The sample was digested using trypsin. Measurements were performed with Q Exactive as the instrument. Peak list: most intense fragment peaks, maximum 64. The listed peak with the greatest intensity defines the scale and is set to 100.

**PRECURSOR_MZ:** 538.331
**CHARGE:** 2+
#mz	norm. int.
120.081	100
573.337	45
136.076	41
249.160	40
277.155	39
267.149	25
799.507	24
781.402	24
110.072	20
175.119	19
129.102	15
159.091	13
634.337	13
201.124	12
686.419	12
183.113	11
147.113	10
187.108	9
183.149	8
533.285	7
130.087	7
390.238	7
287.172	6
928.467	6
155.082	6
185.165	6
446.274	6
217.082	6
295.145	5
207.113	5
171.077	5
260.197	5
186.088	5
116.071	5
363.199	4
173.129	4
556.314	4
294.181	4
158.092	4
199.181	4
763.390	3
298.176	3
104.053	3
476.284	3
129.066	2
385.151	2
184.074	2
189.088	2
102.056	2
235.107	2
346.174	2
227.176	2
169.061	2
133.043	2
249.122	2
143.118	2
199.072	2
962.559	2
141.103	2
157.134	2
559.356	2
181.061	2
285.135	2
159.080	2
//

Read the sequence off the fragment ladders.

The 2+ precursor at m/z 538.331 corresponds to a neutral mass of 1074.647 Da.

y ladder, starting at 19.018 for water plus a proton, read from the C-terminus:
y1 175.119: +156.101 = R
y3 363.199: +188.080 = a gap (could be G + M, or S + T, in either order)
y4 476.284: +113.085 = L/I
y5 573.337: +97.053 = P
y6 686.419: +113.082 = L/I
y7 799.507: +113.088 = L/I
y8 962.559: +163.052 = Y
End of the y ladder to MH+: 113.10 = L/I

The b series is read from the N-terminus and starts from a proton (1.007):
b2 277.155: +276.148 = a gap (could be L/I + Y, in either order)
b3 390.238: +113.083 = L/I

Sequence with mass gaps: LYLLPL[gap 188.080]R. Leu and Ile weigh the same, so both are written L.

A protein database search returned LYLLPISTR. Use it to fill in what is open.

188.080: ST, 188.080 by calculation
Whole peptide: calculated 1074.644 Da, measured 1074.647.

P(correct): 99%
Annotated peaks:
- 136.076: Imm-Y
- 158.092: y1-NH3
- 175.119: y1
- 249.160: a2
- 277.155: b2
- 287.172: y5²⁺
- 298.176: int(PIS)
- 346.174: y3-NH3
- 363.199: y3
- 390.238: b3
- 476.284: y4
- 556.314: y5-NH3
- 573.337: y5
- 686.419: y6
- 799.507: y7
- 962.559: y8